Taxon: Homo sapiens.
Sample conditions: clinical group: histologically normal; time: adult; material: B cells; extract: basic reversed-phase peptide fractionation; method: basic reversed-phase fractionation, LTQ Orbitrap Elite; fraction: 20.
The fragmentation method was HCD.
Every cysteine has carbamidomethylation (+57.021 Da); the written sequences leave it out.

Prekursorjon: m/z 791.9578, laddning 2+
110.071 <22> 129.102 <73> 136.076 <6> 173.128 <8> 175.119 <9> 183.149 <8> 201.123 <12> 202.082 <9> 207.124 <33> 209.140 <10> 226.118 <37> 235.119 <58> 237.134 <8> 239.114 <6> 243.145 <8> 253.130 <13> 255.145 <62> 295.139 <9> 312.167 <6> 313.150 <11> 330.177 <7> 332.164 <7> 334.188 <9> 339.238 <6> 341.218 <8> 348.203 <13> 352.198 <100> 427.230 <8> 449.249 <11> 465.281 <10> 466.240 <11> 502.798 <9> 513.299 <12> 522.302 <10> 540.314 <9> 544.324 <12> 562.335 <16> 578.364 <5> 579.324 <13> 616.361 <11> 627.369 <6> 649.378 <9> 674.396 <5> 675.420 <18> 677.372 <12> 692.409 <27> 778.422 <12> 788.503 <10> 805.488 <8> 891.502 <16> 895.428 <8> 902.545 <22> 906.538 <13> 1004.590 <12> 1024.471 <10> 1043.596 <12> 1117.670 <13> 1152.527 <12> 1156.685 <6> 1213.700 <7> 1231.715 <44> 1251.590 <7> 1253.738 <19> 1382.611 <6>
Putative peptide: SNKPIHTIILNPHV
Probability correct: 0.99
Elemental formula: C72H119N21O19
Calculated monoisotopic mass: 1581.8991 Da
Precursor error: +1.2 ppm
From protein: Calcium/calmodulin-dependent protein kinase type II subunit delta (CAMK2D, Q13557)
Position in protein: 406-419
Species: Homo sapiens
Annotated peaks: 352.20 -> y3, 255.15 -> y2, 235.12 -> internal-PH, 1231.72 -> b11, 207.12 -> internal-PH-28, 692.41 -> y6, 110.07 -> imm H, 1253.74 -> y11, 675.42 -> internal-PIHTII, 891.50 -> b8, 562.34 -> internal-PIHTI, 1117.67 -> b10, 906.54 -> y8, 348.20 -> internal-PIH, 579.32 -> y5, 778.42 -> b7, 1004.59 -> b9, 1043.60 -> y9, 677.37 -> b6, 513.30 -> y9-18^2+, 313.15 -> b3-17, 616.36 -> b11^2+, 449.25 -> internal-PIHT, 466.24 -> y4, 465.28 -> internal-IHTI, 522.30 -> y9^2+, 334.19 -> y3-18, 202.08 -> b2, 540.31 -> b5, 502.80 -> b9^2+, 649.38 -> a6, 427.23 -> b4, 237.13 -> y2-18, 805.49 -> y7, 243.15 -> internal-NK, 341.22 -> internal-ILN, 330.18 -> b3, 1213.70 -> b11-18, 1156.69 -> y10, 239.11 -> internal-HT, 339.24 -> internal-KPI, 312.17 -> b3-18, 627.37 -> y11^2+